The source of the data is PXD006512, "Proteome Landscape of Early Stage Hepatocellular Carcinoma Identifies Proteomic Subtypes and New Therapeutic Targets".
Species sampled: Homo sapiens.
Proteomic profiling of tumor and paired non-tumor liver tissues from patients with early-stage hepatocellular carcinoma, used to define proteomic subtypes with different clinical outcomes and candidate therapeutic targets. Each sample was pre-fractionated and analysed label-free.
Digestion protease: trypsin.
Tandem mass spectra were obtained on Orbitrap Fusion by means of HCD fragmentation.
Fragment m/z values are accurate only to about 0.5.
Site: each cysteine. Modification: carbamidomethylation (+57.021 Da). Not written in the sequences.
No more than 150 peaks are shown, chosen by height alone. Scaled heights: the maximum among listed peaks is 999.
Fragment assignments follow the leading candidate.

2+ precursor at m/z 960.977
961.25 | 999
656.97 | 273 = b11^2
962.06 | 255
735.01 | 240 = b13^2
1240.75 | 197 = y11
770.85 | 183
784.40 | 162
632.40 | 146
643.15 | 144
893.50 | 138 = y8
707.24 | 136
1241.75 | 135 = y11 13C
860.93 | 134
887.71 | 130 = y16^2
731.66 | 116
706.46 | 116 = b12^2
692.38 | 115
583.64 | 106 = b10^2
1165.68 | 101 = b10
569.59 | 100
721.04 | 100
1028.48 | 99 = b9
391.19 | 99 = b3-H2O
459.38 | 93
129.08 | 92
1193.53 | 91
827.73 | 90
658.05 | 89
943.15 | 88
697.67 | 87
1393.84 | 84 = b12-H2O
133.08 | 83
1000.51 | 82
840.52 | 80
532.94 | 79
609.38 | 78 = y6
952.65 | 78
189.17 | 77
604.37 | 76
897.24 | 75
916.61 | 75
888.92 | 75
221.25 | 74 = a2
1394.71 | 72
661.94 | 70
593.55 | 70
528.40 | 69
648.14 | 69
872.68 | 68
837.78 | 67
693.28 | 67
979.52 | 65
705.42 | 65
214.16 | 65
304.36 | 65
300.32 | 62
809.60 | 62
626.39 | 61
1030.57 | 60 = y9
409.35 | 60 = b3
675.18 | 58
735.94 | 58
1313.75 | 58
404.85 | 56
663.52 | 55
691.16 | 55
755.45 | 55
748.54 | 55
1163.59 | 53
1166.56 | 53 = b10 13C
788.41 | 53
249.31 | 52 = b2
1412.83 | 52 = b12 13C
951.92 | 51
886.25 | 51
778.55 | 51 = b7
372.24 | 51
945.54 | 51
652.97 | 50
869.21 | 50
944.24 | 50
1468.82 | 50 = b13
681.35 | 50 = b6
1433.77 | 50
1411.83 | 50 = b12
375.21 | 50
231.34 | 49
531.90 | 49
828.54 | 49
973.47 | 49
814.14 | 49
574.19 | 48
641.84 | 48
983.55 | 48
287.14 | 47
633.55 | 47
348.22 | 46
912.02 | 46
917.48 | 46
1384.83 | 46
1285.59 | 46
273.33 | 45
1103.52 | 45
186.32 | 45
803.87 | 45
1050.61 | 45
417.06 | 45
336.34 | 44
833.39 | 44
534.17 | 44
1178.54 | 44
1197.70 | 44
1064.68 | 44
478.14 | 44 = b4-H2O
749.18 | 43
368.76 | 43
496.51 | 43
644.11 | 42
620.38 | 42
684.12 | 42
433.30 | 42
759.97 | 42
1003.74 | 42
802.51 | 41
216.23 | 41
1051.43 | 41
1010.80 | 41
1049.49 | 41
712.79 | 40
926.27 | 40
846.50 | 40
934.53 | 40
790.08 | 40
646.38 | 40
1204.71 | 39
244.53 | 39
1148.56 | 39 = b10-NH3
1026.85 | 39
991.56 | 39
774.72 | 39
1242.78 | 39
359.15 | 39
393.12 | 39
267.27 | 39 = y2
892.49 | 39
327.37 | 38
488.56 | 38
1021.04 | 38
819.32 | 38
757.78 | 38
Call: FTCSGKPIHHFVGVSTF, 0.99
Modified residues: only the fixed ones
Cleavages seen: 12 of 16
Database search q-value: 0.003
Protein's organism: Homo sapiens
Measured neutral mass: 1919.939 Da
Termini: one end was not made by the enzyme
Stretches of unproven order: S4-K6, V14-S15, T16-F17